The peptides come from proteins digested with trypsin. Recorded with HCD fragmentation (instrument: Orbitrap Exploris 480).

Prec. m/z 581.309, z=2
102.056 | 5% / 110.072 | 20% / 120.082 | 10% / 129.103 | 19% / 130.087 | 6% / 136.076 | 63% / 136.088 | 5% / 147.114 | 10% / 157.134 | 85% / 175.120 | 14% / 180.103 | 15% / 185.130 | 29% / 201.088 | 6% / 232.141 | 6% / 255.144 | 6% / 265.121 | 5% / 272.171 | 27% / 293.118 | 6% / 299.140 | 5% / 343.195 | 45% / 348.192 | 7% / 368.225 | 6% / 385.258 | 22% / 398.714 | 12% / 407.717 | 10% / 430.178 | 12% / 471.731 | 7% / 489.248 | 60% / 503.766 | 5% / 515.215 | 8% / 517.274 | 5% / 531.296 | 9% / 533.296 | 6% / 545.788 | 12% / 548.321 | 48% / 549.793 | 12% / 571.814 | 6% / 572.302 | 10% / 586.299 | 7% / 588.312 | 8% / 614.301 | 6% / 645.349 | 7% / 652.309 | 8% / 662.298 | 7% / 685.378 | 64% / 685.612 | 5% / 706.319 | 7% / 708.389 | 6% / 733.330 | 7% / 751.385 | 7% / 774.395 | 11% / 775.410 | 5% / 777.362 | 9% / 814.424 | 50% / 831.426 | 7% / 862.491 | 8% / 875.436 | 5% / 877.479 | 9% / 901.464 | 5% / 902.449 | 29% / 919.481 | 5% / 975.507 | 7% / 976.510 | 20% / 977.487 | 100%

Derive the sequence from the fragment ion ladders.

Neutral mass 1160.603 Da (precursor m/z 581.309, 2+).

Beginning at water plus a proton (19.018), read the y ions from the C-terminus:
y1 175.120: +156.102 = R
y2 272.171: +97.051 = P
y3 385.258: +113.087 = L/I
y4 548.321: +163.063 = Y
y5 685.378: +137.057 = H
y6 814.424: +129.046 = E
y7 977.487: +163.063 = Y
From: last y ion; to: whole peptide (MH+); difference: 184.12 = perhaps A + L/I (order unknown)

b ions: N-terminus first, starting mass one proton (1.007):
b2 185.130: +184.123 = perhaps A + L/I (order unknown)
b3 348.192: +163.062 = Y
b5 614.301: +266.109 = perhaps E + H (order unknown)
b6 777.362: +163.061 = Y
Difference between MH+ less water and the last b ion: 366.24 = an unresolved gap

That gives [gap 184.123]YEHYLPR; these steps do not settle the rest. Read L as L or I.

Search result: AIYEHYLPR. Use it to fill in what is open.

- AI: calculated 184.121, observed 184.123
The whole peptide comes to 1160.598 Da, against 1160.603 measured.

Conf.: 99%
Fragment ions: immonium E 102.056, immonium H 110.072, immonium Y 136.076, a2 157.134, y1 175.120, b2 185.130, y2-NH3 255.144, y2 272.171, y5^2 343.195, b3 348.192, y3-NH3 368.225, y3 385.258, y6-H2O^2 398.714, y6^2 407.717, y7^2 489.248, y4-NH3 531.296, y8^2 545.788, y4 548.321, prec-H2O^2 572.302, a5 586.299, b5 614.301, y5 685.378, b6 777.362, y6 814.424, y7 977.487